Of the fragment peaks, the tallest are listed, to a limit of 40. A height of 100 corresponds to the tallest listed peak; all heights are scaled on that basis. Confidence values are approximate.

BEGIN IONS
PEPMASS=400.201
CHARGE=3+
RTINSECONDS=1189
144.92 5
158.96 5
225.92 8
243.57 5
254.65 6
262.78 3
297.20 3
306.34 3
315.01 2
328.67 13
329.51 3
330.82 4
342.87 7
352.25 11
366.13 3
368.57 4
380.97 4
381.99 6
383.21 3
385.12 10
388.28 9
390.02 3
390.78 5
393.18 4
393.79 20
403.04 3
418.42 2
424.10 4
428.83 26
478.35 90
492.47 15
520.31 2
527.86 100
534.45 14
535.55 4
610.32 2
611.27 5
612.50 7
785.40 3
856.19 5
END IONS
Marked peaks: 785.40 (y7), 393.18 (y7 2+), 856.19 (y8 +A), 428.83 (y8 2+), 527.86 (y10 2+ +VV), 352.25 (y10 3+), 144.92 (b2 +GS), 328.67 (b7-H2O 2+), 478.35 (y9 2+ or b10 2+)
Suggested sequence: GSVVAMESHGPK
P(correct): 90%
PTMs: none
Calculated mass: 1197.5812 Da
Bonds covered: 3 of 11
Source protein: ABC transporter substrate-binding protein (Defa_00720, A0ABQ0E4B5)
Residues: 214-225
Order not shown by the fragments: G1-S2, M6-K12

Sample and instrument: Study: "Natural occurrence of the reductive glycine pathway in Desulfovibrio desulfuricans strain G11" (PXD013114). Source organism: Desulfovibrio falkowii. Sample conditions: strain: G11 (DSM 7057); material: cells; medium: heterotrophic (acetate/H2/CO2/sulphate); time: late exponential phase. The sample was digested using trypsin. MS2 spectra: CID, acquired on LTQ Orbitrap. Fragment m/z values are accurate only to about 0.5.